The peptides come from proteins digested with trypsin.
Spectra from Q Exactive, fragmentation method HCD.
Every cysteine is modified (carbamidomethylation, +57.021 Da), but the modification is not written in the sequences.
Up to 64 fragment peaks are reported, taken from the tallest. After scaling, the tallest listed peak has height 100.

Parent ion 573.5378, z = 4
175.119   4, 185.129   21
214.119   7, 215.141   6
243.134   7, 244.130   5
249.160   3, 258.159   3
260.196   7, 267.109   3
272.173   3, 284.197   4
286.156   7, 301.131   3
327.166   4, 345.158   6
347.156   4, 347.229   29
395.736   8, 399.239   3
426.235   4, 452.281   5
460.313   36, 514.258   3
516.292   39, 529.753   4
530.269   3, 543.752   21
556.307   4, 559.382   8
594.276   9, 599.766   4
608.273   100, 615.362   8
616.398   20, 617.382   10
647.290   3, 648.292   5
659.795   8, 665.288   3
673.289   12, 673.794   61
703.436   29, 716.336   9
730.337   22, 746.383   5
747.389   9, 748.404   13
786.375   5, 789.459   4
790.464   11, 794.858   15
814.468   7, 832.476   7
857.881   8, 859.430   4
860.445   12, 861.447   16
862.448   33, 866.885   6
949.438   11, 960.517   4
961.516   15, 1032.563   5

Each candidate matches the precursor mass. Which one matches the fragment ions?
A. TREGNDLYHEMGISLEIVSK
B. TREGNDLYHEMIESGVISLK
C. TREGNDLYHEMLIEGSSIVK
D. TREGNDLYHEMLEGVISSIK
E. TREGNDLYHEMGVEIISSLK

Chosen: B (TREGNDLYHEMIESGVISLK). Matches (b and y ions) = 7 for A, 17 for B, 9 for C, 13 for D and 10 for E.

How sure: very high
Fragment ions:
b10^2	608.273
b11^2	673.794
y4	460.313
y7	703.436
y3	347.229
b12^2	730.337
b9^2	543.752
y6	616.398
b13^2	794.858
b6	673.289
b8	949.438
y5	559.382
b15-H2O^2	857.881
internal-IE	243.134
y8	832.476
y8-H2O	814.468
y2	260.196
b15^2	866.885
internal-IE-CO	215.141
b7	786.375
internal-SGV	244.130
b10-NH3^2	599.766
b2	258.159
internal-HE	267.109
internal-YH	301.131